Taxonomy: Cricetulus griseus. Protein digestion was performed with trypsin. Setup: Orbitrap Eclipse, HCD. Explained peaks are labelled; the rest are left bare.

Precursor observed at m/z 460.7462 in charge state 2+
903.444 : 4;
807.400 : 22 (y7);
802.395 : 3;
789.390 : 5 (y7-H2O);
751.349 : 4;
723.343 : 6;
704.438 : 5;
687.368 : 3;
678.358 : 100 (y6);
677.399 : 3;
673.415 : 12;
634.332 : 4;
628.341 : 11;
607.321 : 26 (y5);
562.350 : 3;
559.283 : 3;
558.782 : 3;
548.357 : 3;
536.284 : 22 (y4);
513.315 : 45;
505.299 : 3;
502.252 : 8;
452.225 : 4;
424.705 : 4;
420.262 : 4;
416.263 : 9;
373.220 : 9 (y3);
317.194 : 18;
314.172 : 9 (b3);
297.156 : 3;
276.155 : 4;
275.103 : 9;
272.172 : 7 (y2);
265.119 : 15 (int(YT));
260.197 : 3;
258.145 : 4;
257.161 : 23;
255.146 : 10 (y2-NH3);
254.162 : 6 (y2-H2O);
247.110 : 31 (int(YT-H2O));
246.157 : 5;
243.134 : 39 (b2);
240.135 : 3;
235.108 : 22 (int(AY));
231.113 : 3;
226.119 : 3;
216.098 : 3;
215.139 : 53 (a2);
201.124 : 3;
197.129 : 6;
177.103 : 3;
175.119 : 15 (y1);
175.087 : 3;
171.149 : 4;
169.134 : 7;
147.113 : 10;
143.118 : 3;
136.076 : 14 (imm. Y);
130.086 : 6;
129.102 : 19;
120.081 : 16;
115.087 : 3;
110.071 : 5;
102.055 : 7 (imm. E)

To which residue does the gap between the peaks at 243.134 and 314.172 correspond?
Peak-to-peak difference 71.038; matches alanine (A), residue mass 71.037.

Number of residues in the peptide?
Number of residues: 8.

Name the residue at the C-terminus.
Arginine [R].

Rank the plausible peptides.
LEAAYTPR (99%)
Looks chimeric with: EYDPVAAR/2 at m/z 460.73, with y2 at 246.157 | y3 at 317.194 | y4 at 416.263 | y5 at 513.315 | y6 at 628.341